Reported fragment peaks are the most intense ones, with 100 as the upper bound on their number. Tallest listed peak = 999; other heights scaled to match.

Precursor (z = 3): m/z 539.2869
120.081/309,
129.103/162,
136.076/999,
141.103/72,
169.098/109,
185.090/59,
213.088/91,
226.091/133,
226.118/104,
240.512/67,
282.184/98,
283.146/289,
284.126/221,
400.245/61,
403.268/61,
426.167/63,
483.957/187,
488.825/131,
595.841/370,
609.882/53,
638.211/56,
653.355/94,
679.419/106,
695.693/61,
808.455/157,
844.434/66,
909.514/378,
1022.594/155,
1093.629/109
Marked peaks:
- y3 +QKK, 403.268
- y5 +YL, 679.419
- y6 +E, 808.455
- y7 +T, 909.514
- y8 +L, 1022.594
- y9 +A, 1093.629
- y10 2+ +P, 595.841
- y11 2+ +D, 653.355
- b3 +YFD, 426.167
- y1-H2O, 129.103
- a2, 283.146
- internal PA-CO, 141.103
- internal PA, 169.098
- internal DP, 213.088
- internal PAL, 282.184
- internal DPA, 284.126
- imm F, 120.081
- imm Y, 136.076
Candidate peptides: {"YFDPALTEYLQKK": 0.99}
Formula: C77H114N16O22
Matched intensity: 80%
Bond coverage: 8 of 12
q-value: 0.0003
Stretches of unproven order: Y1-F2, Y9-L10, Q11-K13

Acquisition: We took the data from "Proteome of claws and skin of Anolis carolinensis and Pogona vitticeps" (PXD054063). The study's record names Anolis carolinensis and Pogona vitticeps. The study tests whether genes linked to claws (hair keratin homologs and epidermal differentiation complex genes EDYM1 and EDCCs) are expressed as proteins in lizard claws. Claws or claw-bearing toes and skin of the green anole and bearded dragon were compared by shotgun proteomics. Conditions of this sample: material: back skin. Enzyme: trypsin. Fragmentation by HCD; spectra measured on Orbitrap Exploris 480.